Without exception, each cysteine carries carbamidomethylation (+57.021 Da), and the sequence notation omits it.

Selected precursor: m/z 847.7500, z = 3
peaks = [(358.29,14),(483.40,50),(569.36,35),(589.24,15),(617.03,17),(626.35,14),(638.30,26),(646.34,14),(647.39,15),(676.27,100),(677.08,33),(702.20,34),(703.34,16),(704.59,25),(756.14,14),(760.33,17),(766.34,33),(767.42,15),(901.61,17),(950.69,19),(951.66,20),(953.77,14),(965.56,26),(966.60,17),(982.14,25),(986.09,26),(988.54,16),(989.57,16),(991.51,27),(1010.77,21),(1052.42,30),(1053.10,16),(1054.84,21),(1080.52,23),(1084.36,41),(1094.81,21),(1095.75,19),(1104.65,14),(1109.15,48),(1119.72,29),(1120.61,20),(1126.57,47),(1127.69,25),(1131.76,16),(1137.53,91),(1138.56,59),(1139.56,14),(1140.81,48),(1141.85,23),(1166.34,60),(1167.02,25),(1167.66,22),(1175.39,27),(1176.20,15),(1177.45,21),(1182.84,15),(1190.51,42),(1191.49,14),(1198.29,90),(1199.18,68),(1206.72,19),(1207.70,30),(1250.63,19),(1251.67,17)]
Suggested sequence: M(+15.99)RELGVQASSDTIGDTERGFLDK (0.99)
Modifications: oxidation on M1
Formula: C105H173N31O40S
Precursor error: +4.1 ppm
Cleavages seen: 14 of 22
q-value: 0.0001
Residues whose order the peaks leave open: M1-R2, E3-V6, Q7-A8, S10-D11, T16-R18
Ion assignments:
483.40	y8(2+)
569.36	y10(2+)
646.34	b12(2+)
676.27	y12(2+)
702.20	b6
703.34	b6 iso1
901.61	b8
965.56	y8
966.60	y8 iso1
982.14	b18(2+)
988.54	b9
1010.77	b19(2+)
1080.52	y9
1084.36	b20(2+)
1119.72	y21(2+)
1131.76	b21-H2O(2+)
1137.53	y10
1138.56	y10 iso1
1140.81	b21(2+)
1190.51	b11
1191.49	b11 iso1
1198.29	b22(2+)
1250.63	y11
1251.67	y11 iso1

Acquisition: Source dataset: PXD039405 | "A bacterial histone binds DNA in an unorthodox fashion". Recorded for this sample: organism: Bdellovibrio bacteriovorus; material: cells; extract: sucrose gradient top fraction (soluble cytosolic proteins); method: LTQ Orbitrap Velos, CID, 120 min stepped gradient. Protease: trypsin. Method used for fragmentation: CID. Low-resolution MS/MS; allow 0.5 m/z on fragment masses.